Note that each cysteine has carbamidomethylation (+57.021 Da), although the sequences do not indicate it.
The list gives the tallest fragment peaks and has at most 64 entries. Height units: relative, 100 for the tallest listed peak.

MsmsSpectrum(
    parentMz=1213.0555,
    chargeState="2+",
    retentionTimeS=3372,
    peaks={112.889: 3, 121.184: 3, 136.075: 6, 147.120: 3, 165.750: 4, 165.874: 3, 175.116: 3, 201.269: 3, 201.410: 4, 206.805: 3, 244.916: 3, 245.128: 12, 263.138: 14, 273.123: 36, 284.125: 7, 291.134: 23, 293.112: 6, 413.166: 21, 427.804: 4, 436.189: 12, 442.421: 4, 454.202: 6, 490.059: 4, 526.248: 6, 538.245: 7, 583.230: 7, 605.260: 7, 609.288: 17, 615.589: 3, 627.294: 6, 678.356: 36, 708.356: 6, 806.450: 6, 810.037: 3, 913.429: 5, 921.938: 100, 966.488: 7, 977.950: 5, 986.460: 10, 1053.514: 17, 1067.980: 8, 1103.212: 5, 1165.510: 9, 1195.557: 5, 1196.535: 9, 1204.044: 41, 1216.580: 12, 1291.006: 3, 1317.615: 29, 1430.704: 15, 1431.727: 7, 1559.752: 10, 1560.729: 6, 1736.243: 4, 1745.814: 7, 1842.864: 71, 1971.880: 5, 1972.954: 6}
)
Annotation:
y1	175.116
y6	678.356
y7	806.450
y8	966.488
y9	1053.514
y10	1216.580
y11	1317.615
y12	1430.704
y13	1559.752
y15	1745.814
y16	1842.864
y16++	921.938
y17++	986.460
y18++	1067.980
b2	291.134
b3	454.202
b4	583.230
y2-NH3	245.128
y16-NH3++	913.429
y17-NH3++	977.950
b2-H2O	273.123
b3-H2O	436.189
a2	263.138
precursor-H2O++	1204.044
internal EPG	284.125
internal YE	293.112
internal EPGE	413.166
internal PGEEI	526.248
internal PGEEIT	627.294
Imm-Y	136.075
Match: (ac)-TFYEPGEEITYSCKPGYVSR, 0.99
Modifications: acetylation on the N-terminus; Elemental formula: C109H157N25O36S; Monoisotopic mass: 2424.0944 Da; Mass error: +0.9 ppm; Cleavages seen: 13 of 19; Source protein: Beta-2-glycoprotein 1 (APOH, P02749); Measured neutral mass: 2424.096 Da; Order taken from the database: T1-F2, G6-E7, P15-S19

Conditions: This sample is of Homo sapiens origin. Digestion protease: trypsin. Fragmentation used: HCD.